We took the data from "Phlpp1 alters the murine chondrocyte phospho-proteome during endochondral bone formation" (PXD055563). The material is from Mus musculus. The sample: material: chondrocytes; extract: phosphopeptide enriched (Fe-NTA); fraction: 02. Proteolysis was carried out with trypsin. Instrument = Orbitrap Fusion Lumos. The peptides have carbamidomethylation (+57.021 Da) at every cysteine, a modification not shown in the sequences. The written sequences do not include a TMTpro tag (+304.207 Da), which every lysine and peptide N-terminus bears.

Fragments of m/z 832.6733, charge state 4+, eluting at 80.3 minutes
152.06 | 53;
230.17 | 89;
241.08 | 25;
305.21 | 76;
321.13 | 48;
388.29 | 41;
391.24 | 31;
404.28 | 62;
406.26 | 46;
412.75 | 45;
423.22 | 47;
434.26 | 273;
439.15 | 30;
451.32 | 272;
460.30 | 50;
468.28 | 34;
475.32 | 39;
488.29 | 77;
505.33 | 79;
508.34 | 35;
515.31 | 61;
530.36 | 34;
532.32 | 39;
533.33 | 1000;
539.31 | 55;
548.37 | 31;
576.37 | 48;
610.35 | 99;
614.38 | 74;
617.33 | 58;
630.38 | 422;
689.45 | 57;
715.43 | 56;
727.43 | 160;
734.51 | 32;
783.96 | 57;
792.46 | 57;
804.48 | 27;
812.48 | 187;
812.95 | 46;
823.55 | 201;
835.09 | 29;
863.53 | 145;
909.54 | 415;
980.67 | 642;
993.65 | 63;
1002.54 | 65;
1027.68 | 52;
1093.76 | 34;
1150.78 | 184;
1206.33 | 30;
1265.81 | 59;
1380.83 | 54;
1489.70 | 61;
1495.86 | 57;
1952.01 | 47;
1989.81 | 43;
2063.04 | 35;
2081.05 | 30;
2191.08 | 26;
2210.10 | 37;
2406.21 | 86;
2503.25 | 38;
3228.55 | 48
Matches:
1) EVPPPPVEES(ph)EEEDDDGLPKK, 0.99
Monoisotopic mass: 3326.6629 Da
Precursor mass error: +0.4 ppm
Matched intensity: 60%
Cleavages seen: 12 of 20
Observed mass: 3326.664 Da
Order not shown by the fragments: P5-E12, P19-K20
Fragment annotation: 305.21 intact tag, 391.24 int(VPPP), 406.26 a1, 423.22 int(PPVE), 434.26 b1, 451.32 y1, 488.29 int(PPPPV), 505.33 a2, 515.31 b2-H2O, 530.36 int(PK), 533.33 b2, 617.33 int(PPPPVE), 630.38 b3, 727.43 b4, 812.95 y9^2+, 980.67 y3, 1093.76 y4, 1150.78 y5, 1265.81 y6, 1380.83 y7, 1495.86 y8, 1952.01 y12-H3PO4, 2081.05 y13-H3PO4, 2210.10 y14-H3PO4, 2406.21 y16-H3PO4, 2503.25 y17-H3PO4